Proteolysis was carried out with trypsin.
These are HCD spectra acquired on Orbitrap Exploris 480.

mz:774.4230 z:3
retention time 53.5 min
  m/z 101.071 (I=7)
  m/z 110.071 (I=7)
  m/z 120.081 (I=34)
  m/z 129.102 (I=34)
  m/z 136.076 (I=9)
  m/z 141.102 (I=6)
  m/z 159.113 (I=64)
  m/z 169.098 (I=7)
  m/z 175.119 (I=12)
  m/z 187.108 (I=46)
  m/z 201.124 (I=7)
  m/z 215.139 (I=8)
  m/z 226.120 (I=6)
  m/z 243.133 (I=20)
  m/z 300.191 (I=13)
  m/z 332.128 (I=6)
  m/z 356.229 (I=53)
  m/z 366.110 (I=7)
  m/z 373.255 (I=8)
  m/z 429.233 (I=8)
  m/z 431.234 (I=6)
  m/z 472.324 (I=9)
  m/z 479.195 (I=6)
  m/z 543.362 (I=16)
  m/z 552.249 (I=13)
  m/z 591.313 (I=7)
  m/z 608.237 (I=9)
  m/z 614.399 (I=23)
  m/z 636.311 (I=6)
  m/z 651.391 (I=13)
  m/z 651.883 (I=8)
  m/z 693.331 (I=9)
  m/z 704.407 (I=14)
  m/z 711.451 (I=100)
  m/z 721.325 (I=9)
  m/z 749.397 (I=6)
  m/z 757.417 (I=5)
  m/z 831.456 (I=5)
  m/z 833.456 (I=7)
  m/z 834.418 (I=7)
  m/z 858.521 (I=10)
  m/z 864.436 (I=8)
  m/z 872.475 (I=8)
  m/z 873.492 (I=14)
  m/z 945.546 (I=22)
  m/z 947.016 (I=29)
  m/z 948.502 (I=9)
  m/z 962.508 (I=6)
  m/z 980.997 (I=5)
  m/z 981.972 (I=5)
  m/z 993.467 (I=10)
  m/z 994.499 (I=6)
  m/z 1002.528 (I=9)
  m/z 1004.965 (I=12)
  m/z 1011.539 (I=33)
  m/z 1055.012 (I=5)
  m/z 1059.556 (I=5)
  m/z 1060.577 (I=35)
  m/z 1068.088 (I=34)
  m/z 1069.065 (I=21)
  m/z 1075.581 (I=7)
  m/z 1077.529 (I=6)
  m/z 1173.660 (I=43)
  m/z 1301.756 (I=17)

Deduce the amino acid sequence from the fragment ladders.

The precursor is at m/z 774.4230, its charge is 3+, and its neutral mass is 2320.247 Da.

The y ladder begins at 19.018 (water plus a proton) and is read from the C-terminus:
y1 175.119: +156.101 = R
y3 373.255: +198.136 = tentatively V + V
y4 472.324: +99.069 = V
y5 543.362: +71.038 = A
y6 614.399: +71.037 = A
y7 711.451: +97.052 = P
y8 858.521: +147.070 = F
y9 945.546: +87.025 = S
y10 1060.577: +115.031 = D
y11 1173.660: +113.083 = L/I
y12 1301.756: +128.096 = K
From: last y ion; to: whole peptide (MH+); difference: 1019.50 = a gap, left open

b series, N-terminal residue first, counted from a proton (1.007):
b2 187.108: +186.101 = maybe S + V; order not shown
b3 300.191: +113.083 = L/I
b4 429.233: +129.042 = E

Across the two ladders, b 429.233 to the complement of y 1301.756: 591.27 = a gap, left open

What the steps support is (186.101 Da)LE(591.27 Da)KLDSFPAAV(198.136 Da)R; they leave the rest open. L = Leu or Ile.

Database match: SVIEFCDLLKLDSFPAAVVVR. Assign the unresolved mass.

- SV: calculated 186.100, observed 186.101
- FCDLL: calculated 591.273, observed 591.27
- VV: calculated 198.137, observed 198.136
The whole peptide comes to 2320.250 Da, against 2320.247 measured.

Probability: 0.99
Marked peaks: [(120.081, "immonium F"), (159.113, "a2"), (169.098, "b2-H2O"), (175.119, "y1"), (187.108, "b2"), (215.139, "int. IE-CO"), (243.133, "int. IE"), (300.191, "b3"), (332.128, "int. CDL"), (356.229, "y7^2+"), (366.110, "int. FCD"), (373.255, "y3"), (429.233, "b4"), (472.324, "y4"), (479.195, "int. FCDL"), (543.362, "y5"), (614.399, "y6"), (711.451, "y7"), (858.521, "y8"), (873.492, "y16^2+"), (945.546, "y9"), (947.016, "y17^2+"), (1002.528, "y18-H2O^2+"), (1011.539, "y18^2+"), (1060.577, "y10"), (1068.088, "y19^2+"), (1173.660, "y11"), (1301.756, "y12")]